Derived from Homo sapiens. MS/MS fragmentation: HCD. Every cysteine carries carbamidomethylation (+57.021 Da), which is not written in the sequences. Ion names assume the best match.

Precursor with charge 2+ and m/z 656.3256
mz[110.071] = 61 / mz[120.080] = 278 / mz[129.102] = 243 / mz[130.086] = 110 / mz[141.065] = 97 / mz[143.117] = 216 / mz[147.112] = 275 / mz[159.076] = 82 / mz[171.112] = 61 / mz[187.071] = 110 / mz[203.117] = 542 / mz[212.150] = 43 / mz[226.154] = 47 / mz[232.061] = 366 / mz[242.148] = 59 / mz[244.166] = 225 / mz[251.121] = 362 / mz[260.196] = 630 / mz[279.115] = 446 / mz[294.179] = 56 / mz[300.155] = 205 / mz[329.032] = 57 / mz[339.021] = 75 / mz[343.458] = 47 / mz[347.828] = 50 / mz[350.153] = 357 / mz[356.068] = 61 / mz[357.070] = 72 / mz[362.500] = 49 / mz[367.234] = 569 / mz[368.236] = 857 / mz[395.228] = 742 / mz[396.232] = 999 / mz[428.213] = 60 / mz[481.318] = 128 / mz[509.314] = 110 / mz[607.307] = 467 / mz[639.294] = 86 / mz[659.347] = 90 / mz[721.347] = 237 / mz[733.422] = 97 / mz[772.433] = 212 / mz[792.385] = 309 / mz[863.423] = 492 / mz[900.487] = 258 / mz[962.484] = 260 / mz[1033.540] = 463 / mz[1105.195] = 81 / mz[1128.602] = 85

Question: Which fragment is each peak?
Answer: 147.112 y1 +K, 294.179 y2 +F, 607.307 y5 +PSE, 721.347 y6 +N, 792.385 y7 +A, 863.423 y8 +A, 962.484 y9 +V, 1033.540 y10 +A, 279.115 b2 +FM, 350.153 b3 +A, 129.102 y1-H2O, 130.086 y1-NH3, 251.121 a2, 242.148 int AVA, 120.080 imm. F

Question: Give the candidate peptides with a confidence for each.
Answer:
- FMAVAANPSEFK: 0.99